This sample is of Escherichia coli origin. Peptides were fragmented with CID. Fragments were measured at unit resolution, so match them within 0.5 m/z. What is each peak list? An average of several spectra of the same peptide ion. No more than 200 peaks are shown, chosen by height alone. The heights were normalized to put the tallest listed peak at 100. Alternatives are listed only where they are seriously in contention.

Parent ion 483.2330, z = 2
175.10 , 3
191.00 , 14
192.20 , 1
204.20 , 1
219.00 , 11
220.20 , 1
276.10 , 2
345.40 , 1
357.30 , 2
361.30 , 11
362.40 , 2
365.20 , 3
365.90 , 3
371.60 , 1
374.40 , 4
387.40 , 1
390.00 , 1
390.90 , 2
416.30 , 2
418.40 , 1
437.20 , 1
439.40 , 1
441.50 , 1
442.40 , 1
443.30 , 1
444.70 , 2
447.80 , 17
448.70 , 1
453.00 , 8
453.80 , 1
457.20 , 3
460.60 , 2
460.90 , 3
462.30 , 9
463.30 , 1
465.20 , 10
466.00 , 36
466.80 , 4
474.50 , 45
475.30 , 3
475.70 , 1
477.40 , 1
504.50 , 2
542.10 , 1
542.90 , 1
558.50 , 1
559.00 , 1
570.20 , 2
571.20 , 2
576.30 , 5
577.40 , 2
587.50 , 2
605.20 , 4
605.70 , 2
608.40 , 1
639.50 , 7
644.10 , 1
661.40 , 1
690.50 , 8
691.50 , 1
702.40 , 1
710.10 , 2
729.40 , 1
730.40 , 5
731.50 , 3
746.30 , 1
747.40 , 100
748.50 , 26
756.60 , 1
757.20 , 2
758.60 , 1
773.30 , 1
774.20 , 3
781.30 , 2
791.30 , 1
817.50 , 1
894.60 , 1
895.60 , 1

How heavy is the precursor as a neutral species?
Evaluating 2 × (m/z − 1.00728) gives 964.451 Da.

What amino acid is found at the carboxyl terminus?
Arginine [R].

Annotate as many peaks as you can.
  175.10 y1 +R
  361.30 y2 +W
  462.30 y3 +T
  576.30 y4 +N
  690.50 y5 +N
  747.40 y6 +G
  374.40 y6++
  447.80 y7++ +F
  219.00 b2 +AF
  276.10 b3 +G
  504.50 b5 +NN
  605.20 b6 +T
  730.40 y6-NH3
  191.00 a2
  474.50 precursor-H2O++
  362.40 y2 iso1
  463.30 y3 iso1
  691.50 y5 iso1
  731.50 y6-NH3 iso1
  748.50 y6 iso1

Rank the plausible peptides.
1. AFGNNTWR (99%)

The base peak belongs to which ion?
m/z 747.40 is labelled y6, which refers to the last 6 residues (GNNTWR), charge 1+.

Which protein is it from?
Dye-decolorizing peroxidase YfeX (yfeX, P76536), residues 58 to 65.

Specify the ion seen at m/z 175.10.
The ion y1 accounts for m/z 175.10: the last residue (R), charge 1+.

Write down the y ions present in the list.
y1, y2, y3, y4, y5, y6 and y7.